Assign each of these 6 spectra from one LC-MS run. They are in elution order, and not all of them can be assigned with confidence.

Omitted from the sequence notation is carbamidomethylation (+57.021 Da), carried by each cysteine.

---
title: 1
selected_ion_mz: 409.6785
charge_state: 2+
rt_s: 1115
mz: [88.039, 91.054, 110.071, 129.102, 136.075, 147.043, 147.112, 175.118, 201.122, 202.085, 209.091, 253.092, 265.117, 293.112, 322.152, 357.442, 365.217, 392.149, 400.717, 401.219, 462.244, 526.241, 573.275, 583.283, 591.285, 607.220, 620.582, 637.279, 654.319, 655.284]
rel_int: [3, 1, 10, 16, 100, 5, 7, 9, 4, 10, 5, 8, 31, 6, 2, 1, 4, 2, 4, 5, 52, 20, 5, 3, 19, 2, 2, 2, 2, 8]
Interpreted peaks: nothing assigned
ID: no confident match
Neutral mass: 817.342 Da

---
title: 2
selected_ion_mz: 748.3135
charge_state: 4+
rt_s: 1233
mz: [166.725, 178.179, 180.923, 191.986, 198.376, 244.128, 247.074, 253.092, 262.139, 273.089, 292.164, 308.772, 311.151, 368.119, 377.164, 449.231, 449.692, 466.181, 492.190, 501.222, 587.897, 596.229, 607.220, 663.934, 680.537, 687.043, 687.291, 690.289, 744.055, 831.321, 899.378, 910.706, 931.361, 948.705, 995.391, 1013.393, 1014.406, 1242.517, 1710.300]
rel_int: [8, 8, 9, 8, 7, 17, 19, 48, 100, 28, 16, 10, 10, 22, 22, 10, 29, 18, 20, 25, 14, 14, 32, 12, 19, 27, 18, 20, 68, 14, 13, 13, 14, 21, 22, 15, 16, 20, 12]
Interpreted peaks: nothing assigned
ID: none found
Neutral mass: 2989.225 Da

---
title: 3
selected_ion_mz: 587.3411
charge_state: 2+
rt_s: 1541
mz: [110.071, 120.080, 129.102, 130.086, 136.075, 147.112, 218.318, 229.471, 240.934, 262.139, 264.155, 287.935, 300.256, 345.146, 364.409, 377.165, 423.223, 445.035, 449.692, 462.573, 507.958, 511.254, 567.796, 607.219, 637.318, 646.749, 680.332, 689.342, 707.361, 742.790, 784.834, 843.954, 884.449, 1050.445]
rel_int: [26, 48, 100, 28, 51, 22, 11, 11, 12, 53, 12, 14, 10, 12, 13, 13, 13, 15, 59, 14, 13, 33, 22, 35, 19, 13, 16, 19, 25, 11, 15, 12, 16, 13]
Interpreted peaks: nothing assigned
ID: unassigned
Neutral mass: 1172.668 Da

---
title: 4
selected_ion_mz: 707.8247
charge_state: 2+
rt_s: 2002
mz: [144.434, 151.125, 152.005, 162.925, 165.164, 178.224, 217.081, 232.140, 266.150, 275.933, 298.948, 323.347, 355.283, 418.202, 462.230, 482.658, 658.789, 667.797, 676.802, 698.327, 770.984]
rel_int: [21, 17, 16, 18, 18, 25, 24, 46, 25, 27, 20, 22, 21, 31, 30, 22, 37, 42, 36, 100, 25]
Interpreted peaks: nothing assigned
ID: unassigned
Neutral mass: 1413.635 Da

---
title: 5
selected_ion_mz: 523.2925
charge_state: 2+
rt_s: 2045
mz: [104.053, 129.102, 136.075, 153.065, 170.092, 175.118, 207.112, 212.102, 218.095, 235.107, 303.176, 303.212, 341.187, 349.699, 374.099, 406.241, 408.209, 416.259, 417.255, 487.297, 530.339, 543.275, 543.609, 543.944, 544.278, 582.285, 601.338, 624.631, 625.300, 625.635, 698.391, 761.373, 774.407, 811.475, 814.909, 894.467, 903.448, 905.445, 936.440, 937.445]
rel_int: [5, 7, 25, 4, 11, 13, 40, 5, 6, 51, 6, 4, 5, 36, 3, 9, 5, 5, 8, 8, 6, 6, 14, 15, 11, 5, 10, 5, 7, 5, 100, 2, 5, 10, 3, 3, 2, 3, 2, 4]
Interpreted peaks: nothing assigned
ID: none found
Neutral mass: 1044.570 Da

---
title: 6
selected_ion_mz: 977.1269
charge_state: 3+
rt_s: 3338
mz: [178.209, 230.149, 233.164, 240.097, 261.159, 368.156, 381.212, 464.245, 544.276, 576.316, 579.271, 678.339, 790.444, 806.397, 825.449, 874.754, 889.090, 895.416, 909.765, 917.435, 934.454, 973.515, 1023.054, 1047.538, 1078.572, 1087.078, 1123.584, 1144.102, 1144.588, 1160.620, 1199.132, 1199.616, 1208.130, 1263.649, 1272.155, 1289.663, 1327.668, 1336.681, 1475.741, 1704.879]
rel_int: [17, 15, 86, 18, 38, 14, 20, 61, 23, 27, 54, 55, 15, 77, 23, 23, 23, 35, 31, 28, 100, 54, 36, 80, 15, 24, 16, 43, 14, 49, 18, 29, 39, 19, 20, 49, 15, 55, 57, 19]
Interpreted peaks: nothing assigned
ID: no reliable match
Neutral mass: 2928.359 Da

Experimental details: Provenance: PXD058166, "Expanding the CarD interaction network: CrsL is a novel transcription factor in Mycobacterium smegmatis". The sample analysed here came from Mycolicibacterium smegmatis. Conditions of this sample: material: cells; genotype: CarD-FLAG; treatment: anhydrotetracycline induction; dose: 1 ng/mL anhydrotetracycline; time: exponential phase (6 h); medium: Middlebrook 7H9 with 0.2% glycerol and 0.05% Tween 80; extract: anti-FLAG immunoprecipitation eluate. The proteins had been digested by trypsin. Instrument: Orbitrap Fusion Lumos (fragmentation by HCD).